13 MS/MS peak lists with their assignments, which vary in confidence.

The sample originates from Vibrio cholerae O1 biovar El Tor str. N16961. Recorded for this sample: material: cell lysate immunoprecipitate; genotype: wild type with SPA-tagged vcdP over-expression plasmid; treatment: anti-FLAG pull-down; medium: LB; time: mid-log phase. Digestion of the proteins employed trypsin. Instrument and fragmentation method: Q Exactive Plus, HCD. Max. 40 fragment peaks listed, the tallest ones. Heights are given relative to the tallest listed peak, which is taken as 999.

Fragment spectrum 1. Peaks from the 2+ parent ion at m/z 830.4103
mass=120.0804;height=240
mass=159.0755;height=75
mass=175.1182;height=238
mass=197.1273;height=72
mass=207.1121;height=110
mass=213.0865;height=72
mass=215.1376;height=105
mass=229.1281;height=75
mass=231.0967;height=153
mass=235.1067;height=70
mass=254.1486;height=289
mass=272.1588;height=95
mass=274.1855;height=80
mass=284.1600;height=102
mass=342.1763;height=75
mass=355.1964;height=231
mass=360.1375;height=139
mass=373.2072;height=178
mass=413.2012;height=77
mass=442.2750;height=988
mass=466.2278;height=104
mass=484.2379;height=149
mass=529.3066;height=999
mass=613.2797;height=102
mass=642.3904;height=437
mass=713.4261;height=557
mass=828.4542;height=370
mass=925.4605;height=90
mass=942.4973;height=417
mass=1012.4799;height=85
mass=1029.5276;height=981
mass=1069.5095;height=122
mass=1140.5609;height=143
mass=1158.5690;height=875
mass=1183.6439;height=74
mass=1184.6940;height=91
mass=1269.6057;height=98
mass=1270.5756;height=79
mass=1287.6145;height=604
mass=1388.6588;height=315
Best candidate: ASLTEESNDALSPAVR (prob. 99%)
Matched intensity: 87% | Backbone bonds with an ion: 13 of 15 | Order taken from the database: A1-S2, P13-A14
Fragment ions: b2+ at 159.0755; y1+ at 175.1182; internal-LT-H2O at 197.1273; internal-TE-H2O at 213.0865; internal-LT at 215.1376; internal-TE at 231.0967; b3-H2O+ at 254.1486; b3+ at 272.1588; y2+ at 274.1855; b4-H2O+ at 355.1964; internal-TEE at 360.1375; b4+ at 373.2072; y4+ at 442.2750; b5-H2O+ at 484.2379; y5+ at 529.3066; b6-H2O+ at 613.2797; y6+ at 642.3904; y7+ at 713.4261; y8+ at 828.4542; y9+ at 942.4973; y10+ at 1029.5276; y11-H2O+ at 1140.5609; y11+ at 1158.5690; y12-H2O+ at 1269.6057; y12-NH3+ at 1270.5756; y12+ at 1287.6145; y13+ at 1388.6588

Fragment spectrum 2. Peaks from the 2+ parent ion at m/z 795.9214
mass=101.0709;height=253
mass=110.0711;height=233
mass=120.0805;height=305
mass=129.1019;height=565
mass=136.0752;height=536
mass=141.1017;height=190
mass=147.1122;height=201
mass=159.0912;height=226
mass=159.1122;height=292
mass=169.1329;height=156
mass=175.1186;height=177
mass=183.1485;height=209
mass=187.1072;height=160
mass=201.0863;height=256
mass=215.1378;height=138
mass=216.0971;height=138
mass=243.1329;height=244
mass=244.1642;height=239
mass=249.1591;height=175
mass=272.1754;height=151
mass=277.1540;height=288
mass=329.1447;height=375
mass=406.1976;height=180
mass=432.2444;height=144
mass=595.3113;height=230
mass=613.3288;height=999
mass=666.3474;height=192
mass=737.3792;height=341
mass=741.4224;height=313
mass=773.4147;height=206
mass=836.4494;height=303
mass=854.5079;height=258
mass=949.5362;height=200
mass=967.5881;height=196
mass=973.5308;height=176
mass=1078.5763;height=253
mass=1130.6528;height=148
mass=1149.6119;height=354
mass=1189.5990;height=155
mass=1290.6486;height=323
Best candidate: AEQLAELVAAYGEVK (prob. 50%); alternatively AEQLAEIVAAYGEVK (prob. 50%)
Fragment ions, taking the likeliest candidate: imm. Q at 101.0709; y1-H2O+ at 129.1019; imm. Y at 136.0752; y1+ at 147.1122; b2+ at 201.0863; b3+ at 329.1447; y4+ at 432.2444; y5+ at 595.3113; y6+ at 666.3474; y7+ at 737.3792; y8+ at 836.4494; y9+ at 949.5362; y10+ at 1078.5763; y11+ at 1149.6119

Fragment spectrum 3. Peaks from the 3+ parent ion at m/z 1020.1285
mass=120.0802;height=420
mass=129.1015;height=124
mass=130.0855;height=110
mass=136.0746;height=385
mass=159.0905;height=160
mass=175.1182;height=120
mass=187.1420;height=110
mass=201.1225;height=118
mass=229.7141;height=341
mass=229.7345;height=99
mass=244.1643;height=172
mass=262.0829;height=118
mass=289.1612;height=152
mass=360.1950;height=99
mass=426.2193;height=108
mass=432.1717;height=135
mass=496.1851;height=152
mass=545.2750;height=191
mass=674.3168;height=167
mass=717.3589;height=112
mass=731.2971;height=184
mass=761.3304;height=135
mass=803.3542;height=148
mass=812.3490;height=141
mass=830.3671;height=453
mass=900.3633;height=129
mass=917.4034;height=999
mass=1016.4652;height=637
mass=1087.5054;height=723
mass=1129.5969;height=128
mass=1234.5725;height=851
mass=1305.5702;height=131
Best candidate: TTNDPMAVVDWVNM[Oxidation]YAFAVNEENAAGGR (prob. 90%)
Matched intensity: 81% | Backbone bonds with an ion: 13 of 27 | Order taken from the database: T1-D4, P5-A7, V9-A16, N23-A24
Fragment ions: imm. F at 120.0802; imm. Y at 136.0746; imm. W at 159.0905; y1+ at 175.1182; internal-NM[Oxidation] at 262.0829; y3+ at 289.1612; y4+ at 360.1950; b4+ at 432.1717; internal-NM[Oxidation]YA at 496.1851; y6+ at 545.2750; y7+ at 674.3168; b7+ at 731.2971; y8+ at 803.3542; b8-H2O+ at 812.3490; b8+ at 830.3671; y9-NH3+ at 900.3633; y9+ at 917.4034; y10+ at 1016.4652; y11+ at 1087.5054; y12+ at 1234.5725; y24-NH3++ at 1305.5702

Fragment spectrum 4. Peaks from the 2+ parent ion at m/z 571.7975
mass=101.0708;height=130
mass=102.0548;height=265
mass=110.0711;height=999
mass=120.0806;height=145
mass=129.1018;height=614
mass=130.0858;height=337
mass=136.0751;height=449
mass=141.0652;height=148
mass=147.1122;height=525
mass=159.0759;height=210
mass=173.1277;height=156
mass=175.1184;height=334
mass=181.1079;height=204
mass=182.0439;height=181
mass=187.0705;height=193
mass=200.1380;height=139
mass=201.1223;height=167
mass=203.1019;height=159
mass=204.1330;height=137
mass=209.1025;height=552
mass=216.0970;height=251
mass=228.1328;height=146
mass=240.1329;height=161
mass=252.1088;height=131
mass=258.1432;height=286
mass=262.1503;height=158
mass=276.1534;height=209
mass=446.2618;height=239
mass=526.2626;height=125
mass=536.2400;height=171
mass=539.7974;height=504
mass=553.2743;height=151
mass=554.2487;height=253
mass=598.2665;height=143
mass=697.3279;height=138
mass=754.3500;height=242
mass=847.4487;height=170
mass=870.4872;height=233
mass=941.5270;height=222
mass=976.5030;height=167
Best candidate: HAEM[Oxidation]LVGLEK (prob. 99%)
Matched intensity: 56% | Backbone bonds with an ion: 6 of 9 | Order taken from the database: H1-A2, E3-L5
Fragment ions: imm. E at 102.0548; imm. H at 110.0711; y1-H2O+ at 129.1018; y1-NH3+ at 130.0858; y1+ at 147.1122; a2+ at 181.1079; b2+ at 209.1025; y2-H2O+ at 258.1432; y2+ at 276.1534; y4+ at 446.2618; precursor-CH4SO++ at 539.7974; b5+ at 598.2665; b6+ at 697.3279; b7+ at 754.3500; y8-CH4SO+ at 870.4872; y9-CH4SO+ at 941.5270

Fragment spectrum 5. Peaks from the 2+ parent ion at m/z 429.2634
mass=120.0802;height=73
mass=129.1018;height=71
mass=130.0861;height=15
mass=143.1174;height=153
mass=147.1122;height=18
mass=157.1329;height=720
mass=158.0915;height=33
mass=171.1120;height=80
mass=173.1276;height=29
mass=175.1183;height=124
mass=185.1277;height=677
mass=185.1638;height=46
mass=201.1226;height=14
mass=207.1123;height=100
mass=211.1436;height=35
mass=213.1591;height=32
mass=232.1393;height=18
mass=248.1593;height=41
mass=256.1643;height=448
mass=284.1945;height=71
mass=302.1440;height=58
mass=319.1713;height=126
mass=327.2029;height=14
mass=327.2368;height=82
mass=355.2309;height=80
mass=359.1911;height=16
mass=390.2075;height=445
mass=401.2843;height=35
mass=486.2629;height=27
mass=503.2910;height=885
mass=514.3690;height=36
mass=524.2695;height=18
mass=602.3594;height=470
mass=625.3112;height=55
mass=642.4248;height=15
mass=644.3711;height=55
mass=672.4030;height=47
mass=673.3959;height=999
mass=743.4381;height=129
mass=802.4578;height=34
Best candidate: ALAVLASGR (prob. 99%)
Matched intensity: 87% | Backbone bonds with an ion: 7 of 8 | Order taken from the database: A1-L2
Fragment ions: internal-AV-CO at 143.1174; a2+ at 157.1329; y1-NH3+ at 158.0915; internal-AV at 171.1120; y1+ at 175.1183; b2+ at 185.1277; internal-VL-CO at 185.1638; internal-VL at 213.1591; y2+ at 232.1393; b3+ at 256.1643; internal-LAV at 284.1945; y3-NH3+ at 302.1440; y3+ at 319.1713; a4+ at 327.2368; b4+ at 355.2309; y4+ at 390.2075; y5-NH3+ at 486.2629; y5+ at 503.2910; y6+ at 602.3594; y7+ at 673.3959

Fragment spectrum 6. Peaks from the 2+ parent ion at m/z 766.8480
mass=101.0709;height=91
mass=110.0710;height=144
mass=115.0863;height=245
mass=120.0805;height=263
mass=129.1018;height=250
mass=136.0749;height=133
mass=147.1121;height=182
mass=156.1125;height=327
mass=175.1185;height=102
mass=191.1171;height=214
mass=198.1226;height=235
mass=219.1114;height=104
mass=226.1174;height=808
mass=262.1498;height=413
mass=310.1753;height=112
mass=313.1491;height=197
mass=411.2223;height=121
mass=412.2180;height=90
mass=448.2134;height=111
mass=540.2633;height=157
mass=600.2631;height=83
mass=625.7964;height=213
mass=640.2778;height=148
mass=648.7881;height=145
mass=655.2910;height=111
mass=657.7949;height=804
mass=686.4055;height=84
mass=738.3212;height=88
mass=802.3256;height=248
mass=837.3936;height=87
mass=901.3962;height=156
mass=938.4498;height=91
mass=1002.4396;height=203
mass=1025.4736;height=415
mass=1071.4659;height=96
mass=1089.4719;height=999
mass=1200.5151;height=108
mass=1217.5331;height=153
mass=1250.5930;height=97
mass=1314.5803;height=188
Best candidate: FAPQSTVM[Oxidation]DETYK (prob. 99%)
Matched intensity: 78% | Backbone bonds with an ion: 11 of 12 | Order taken from the database: F1-A2
Fragment ions: imm. Q at 101.0709; imm. F at 120.0805; y1-H2O+ at 129.1018; imm. Y at 136.0749; y1+ at 147.1121; a2+ at 191.1171; internal-PQ-CO at 198.1226; b2+ at 219.1114; internal-PQ at 226.1174; y2+ at 310.1753; internal-PQS at 313.1491; y3+ at 411.2223; y4+ at 540.2633; y10-H2O++ at 600.2631; y11-CH4SO++ at 625.7964; y11-H2O++ at 648.7881; y5+ at 655.2910; y11++ at 657.7949; y6+ at 802.3256; y7-CH4SO+ at 837.3936; y7+ at 901.3962; y8+ at 1002.4396; y9-CH4SO+ at 1025.4736; y9-H2O+ at 1071.4659; y9+ at 1089.4719; y10+ at 1217.5331; y11-CH4SO+ at 1250.5930; y11+ at 1314.5803

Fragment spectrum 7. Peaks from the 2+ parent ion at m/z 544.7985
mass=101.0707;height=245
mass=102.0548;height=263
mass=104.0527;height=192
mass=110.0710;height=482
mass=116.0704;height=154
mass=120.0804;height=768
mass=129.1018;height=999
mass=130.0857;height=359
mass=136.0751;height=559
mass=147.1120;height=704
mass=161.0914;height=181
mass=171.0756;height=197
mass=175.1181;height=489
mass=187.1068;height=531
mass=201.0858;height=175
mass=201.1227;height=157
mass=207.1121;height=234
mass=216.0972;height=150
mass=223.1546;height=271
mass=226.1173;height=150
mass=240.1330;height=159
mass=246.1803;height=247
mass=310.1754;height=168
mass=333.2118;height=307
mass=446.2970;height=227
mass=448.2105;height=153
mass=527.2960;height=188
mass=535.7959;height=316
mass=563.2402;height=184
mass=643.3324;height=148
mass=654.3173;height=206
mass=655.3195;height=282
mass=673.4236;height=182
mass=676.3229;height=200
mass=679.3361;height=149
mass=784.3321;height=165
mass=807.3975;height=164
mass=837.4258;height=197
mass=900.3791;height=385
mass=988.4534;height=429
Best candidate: QSAEQVLSVK (prob. 99%)
Matched intensity: 34% | Backbone bonds with an ion: 6 of 9 | Order taken from the database: Q1-S2, A3-E4, Q5-V6
Fragment ions: a1+ at 101.0707; imm. E at 102.0548; y1-H2O+ at 129.1018; y1-NH3+ at 130.0857; y1+ at 147.1120; b2+ at 216.0972; y2+ at 246.1803; y3+ at 333.2118; y4+ at 446.2970; precursor-H2O++ at 535.7959; y6+ at 673.4236

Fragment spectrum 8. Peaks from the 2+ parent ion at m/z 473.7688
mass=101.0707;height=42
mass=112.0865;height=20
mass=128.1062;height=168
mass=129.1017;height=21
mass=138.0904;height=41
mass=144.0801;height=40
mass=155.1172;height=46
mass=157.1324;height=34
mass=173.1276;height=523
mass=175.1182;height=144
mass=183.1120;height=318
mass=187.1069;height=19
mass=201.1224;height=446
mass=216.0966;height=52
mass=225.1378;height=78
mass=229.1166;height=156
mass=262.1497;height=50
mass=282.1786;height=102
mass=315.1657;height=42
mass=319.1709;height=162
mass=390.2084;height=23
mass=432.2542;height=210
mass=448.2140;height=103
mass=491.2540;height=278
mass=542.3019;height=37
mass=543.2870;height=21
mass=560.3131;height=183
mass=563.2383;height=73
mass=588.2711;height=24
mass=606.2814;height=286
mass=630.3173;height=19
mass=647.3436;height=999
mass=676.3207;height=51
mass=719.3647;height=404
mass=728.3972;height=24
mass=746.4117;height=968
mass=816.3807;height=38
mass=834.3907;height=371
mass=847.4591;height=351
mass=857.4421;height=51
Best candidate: VTVSQLGSR (prob. 99%)
Matched intensity: 67% | Backbone bonds with an ion: 8 of 8 | Order taken from the database: none
Fragment ions: imm. Q at 101.0707; imm. R-NH3 at 112.0865; a2+ at 173.1276; y1+ at 175.1182; b2-H2O+ at 183.1120; internal-VS at 187.1069; b2+ at 201.1224; internal-SQ at 216.0966; y2+ at 262.1497; b3-H2O+ at 282.1786; internal-VSQ at 315.1657; y3+ at 319.1709; y4+ at 432.2542; y5-H2O+ at 542.3019; y5-NH3+ at 543.2870; y5+ at 560.3131; y6-NH3+ at 630.3173; y6+ at 647.3436; y7-H2O+ at 728.3972; y7+ at 746.4117; y8+ at 847.4591

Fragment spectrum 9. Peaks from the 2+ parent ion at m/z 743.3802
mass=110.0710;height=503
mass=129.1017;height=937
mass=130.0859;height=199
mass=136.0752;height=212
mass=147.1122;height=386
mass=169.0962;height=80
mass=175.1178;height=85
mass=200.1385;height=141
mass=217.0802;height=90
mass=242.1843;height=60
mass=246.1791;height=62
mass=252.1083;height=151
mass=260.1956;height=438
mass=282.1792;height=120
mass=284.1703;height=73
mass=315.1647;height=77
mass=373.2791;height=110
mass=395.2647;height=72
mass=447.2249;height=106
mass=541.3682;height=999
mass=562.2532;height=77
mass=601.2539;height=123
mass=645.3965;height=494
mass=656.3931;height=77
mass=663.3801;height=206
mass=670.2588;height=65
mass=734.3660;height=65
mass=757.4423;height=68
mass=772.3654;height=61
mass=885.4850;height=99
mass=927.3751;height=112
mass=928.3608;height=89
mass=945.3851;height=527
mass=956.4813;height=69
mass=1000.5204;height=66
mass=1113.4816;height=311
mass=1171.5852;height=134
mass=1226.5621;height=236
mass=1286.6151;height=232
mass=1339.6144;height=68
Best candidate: AKDGNDQTDPAILK (prob. 99%)
Matched intensity: 71% | Backbone bonds with an ion: 10 of 13 | Order taken from the database: A1-K2, G4-N5, P10-A11
Fragment ions: y1-H2O+ at 129.1017; y1-NH3+ at 130.0859; y1+ at 147.1122; internal-PA at 169.0962; b2+ at 200.1385; internal-TD at 217.0802; y2-H2O+ at 242.1843; y2+ at 260.1956; internal-PAI at 282.1792; b3+ at 315.1647; y3+ at 373.2791; internal-PAIL at 395.2647; y5+ at 541.3682; b6+ at 601.2539; y6+ at 656.3931; precursor-H2O++ at 734.3660; y7+ at 757.4423; b9-H2O+ at 927.3751; b9-NH3+ at 928.3608; b9+ at 945.3851; y9+ at 1000.5204; b11+ at 1113.4816; y11+ at 1171.5852; b12+ at 1226.5621; y12+ at 1286.6151

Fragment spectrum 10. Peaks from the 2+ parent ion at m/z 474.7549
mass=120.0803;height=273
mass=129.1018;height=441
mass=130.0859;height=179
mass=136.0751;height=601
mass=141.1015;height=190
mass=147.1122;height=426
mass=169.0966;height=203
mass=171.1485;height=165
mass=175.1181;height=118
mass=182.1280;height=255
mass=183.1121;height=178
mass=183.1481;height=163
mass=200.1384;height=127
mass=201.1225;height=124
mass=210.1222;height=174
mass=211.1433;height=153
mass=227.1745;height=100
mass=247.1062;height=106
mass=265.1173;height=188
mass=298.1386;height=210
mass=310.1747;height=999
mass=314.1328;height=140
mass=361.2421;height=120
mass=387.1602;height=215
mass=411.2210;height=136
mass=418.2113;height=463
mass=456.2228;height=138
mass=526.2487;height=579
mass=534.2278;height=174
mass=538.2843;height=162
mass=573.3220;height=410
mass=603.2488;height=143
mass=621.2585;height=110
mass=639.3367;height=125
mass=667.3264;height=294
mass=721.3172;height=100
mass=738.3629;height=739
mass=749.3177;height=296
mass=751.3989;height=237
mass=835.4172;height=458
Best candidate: LPAELDYK (prob. 99%)
Matched intensity: 63% | Backbone bonds with an ion: 6 of 7 | Order taken from the database: L5-D6
Fragment ions: y1-H2O+ at 129.1018; y1-NH3+ at 130.0859; imm. Y at 136.0751; internal-PA-CO at 141.1015; y1+ at 147.1122; internal-PA at 169.0966; a2+ at 183.1481; b2+ at 211.1433; internal-PAE at 298.1386; y2+ at 310.1747; b4+ at 411.2210; y7++ at 418.2113; internal-PAELD at 526.2487; y4+ at 538.2843; b6+ at 639.3367; y5+ at 667.3264; y6+ at 738.3629; y7+ at 835.4172

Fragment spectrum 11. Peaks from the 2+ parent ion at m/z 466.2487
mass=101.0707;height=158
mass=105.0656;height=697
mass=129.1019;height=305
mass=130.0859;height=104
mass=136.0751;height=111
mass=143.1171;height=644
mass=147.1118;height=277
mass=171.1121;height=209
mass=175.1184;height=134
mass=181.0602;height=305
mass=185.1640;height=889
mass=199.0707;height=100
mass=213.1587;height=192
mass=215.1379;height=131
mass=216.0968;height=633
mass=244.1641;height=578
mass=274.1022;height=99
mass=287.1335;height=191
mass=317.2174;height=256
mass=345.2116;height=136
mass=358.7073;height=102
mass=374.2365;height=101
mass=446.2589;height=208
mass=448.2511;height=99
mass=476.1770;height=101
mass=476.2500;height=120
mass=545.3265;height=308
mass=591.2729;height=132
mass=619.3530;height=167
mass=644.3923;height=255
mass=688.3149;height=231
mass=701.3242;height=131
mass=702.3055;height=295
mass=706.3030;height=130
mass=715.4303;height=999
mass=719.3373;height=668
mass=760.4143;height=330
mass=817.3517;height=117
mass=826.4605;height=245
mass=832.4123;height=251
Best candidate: VLQDMTPK (prob. 99%)
Matched intensity: 41% | Backbone bonds with an ion: 7 of 7 | Order taken from the database: none
Fragment ions: imm. Q at 101.0707; y1-H2O+ at 129.1019; y1-NH3+ at 130.0859; y1+ at 147.1118; a2+ at 185.1640; b2+ at 213.1587; y2+ at 244.1641; y5-H2O++ at 287.1335; y3+ at 345.2116; internal-QDMT at 476.1770; y4+ at 476.2500; y5+ at 591.2729; y6-H2O+ at 701.3242; y6-NH3+ at 702.3055; y6+ at 719.3373; y7+ at 832.4123

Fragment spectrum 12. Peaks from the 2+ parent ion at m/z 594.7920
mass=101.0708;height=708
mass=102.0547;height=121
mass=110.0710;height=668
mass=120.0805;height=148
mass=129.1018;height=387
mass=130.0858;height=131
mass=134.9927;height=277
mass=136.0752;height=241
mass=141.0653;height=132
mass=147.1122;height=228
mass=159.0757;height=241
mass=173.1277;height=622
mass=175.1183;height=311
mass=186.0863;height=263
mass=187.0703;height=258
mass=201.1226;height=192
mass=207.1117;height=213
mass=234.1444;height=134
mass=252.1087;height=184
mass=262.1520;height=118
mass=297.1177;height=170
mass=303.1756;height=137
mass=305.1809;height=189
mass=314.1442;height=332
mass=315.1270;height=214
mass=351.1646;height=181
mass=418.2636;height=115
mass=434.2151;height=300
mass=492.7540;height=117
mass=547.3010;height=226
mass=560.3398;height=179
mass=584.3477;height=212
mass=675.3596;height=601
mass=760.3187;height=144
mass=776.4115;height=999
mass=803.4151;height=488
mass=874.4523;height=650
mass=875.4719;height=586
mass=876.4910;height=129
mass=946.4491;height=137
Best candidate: DAQAQQIMQR (prob. 99%)
Matched intensity: 37% | Backbone bonds with an ion: 8 of 9 | Order taken from the database: D1-A2
Fragment ions: imm. Q at 101.0708; a2+ at 159.0757; y1+ at 175.1183; b2+ at 187.0703; b3-H2O+ at 297.1177; y2+ at 303.1756; b3+ at 315.1270; y3+ at 434.2151; y4+ at 547.3010; y5+ at 675.3596; y6+ at 803.4151; y7+ at 874.4523

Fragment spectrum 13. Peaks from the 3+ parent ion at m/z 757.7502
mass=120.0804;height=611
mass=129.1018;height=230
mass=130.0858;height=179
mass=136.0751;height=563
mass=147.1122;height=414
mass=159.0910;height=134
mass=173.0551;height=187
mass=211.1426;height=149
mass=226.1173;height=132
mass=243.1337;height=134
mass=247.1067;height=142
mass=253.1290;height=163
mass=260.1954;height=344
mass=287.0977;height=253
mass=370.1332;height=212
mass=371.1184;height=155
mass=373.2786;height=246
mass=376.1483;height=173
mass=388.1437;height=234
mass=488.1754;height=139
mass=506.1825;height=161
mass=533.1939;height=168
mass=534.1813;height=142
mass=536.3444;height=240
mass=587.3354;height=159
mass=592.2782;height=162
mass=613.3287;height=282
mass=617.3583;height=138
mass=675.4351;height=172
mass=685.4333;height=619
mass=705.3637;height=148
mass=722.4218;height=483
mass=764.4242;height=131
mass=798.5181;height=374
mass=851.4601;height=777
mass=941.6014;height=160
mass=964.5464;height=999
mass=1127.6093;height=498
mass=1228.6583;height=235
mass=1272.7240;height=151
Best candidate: YTEIAPVPGAPDYVLGIINLR (prob. 60%)
Fragment ions: imm. Y at 136.0751; b2-H2O+ at 247.1067; b3-H2O+ at 376.1483; y6+ at 685.4333; y7+ at 798.5181; y11+ at 1272.7240